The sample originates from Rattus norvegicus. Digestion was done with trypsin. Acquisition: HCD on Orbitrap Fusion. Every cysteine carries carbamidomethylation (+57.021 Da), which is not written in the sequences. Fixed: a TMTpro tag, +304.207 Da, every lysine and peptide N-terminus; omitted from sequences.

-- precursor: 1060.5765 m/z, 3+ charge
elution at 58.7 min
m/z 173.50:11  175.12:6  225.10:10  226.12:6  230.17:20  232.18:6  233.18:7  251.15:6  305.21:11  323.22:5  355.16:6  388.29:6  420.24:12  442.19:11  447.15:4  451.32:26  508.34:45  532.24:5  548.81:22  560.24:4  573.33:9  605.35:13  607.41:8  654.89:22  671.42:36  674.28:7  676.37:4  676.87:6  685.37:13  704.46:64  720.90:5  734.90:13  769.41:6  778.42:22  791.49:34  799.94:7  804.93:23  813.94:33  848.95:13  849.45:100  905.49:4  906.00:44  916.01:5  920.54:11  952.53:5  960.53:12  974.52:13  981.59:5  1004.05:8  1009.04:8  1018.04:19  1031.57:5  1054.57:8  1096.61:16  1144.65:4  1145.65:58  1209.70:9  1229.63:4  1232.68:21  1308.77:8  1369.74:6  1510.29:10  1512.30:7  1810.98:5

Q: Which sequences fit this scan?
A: DKEDLVCSAALHSPQESPVGK, very strong, 99%

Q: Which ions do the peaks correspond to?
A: 225.10 internal-HS, 226.12 internal-PQ, 251.15 internal-LH, 305.21 intact tag, 355.16 internal-PQE, 420.24 b1, 442.19 internal-SPQE, 451.32 y1, 508.34 y2, 548.81 b4++, 573.33 y8++, 605.35 b5++, 607.41 y3, 654.89 b6++, 676.37 y10-H2O++, 676.87 y10-H2O++ isotope, 685.37 y10++, 704.46 y4, 734.90 b7++, 769.41 b8-H2O++, 778.42 b8++, 791.49 y5, 804.93 b9-H2O++, 813.94 b9++, 849.45 b10++, 906.00 b11++, 920.54 y6, 974.52 b12++, 981.59 b3, 1009.04 b13-H2O++, 1018.04 b13++, 1031.57 y7-NH3, 1054.57 precursor-H2O+++, 1096.61 b4, 1145.65 y8, 1209.70 b5, 1229.63 b17-H2O++, 1232.68 y9, 1308.77 b6, 1369.74 y10, 1810.98 b11

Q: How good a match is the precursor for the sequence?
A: theoretical_mz=1060.5777; error=-1.2 ppm.

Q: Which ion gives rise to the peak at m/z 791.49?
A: The signal at m/z 791.49 corresponds to y5, namely the last 5 residues (SPVGK), charge 1+.